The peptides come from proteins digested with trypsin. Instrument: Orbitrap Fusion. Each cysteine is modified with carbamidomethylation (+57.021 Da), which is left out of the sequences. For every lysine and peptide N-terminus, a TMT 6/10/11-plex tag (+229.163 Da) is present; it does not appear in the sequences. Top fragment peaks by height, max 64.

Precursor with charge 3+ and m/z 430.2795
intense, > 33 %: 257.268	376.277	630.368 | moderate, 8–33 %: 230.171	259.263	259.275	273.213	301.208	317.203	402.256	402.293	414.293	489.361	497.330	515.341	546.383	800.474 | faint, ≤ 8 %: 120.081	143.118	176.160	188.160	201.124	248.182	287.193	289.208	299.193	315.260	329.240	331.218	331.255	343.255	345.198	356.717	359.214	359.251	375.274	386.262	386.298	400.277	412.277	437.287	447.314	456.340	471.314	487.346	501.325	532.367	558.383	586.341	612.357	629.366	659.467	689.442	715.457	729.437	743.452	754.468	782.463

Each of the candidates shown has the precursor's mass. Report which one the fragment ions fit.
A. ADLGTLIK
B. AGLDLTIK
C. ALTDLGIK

It is C, ALTDLGIK. Matches (b and y ions) = 5 for A, 6 for B and 10 for C.

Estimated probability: 0.99
Peaks accounted for: 376.277: y_1+ +K | 489.361: y_2+ +I | 546.383: y_3+ +G | 659.467: y_4+ +L | 301.208: b_1+ +A | 414.293: b_2+ +L | 515.341: b_3+ +T | 630.368: b_4+ +D | 743.452: b_5+ +L | 800.474: b_6+ +G | 359.251: y_1-NH3+ | 497.330: b_3-H2O+ | 612.357: b_4-H2O+ | 782.463: b_6-H2O+ | 273.213: a_1+ | 386.298: a_2+ | 487.346: a_3+ | 715.457: a_5+ | 230.171: intact tag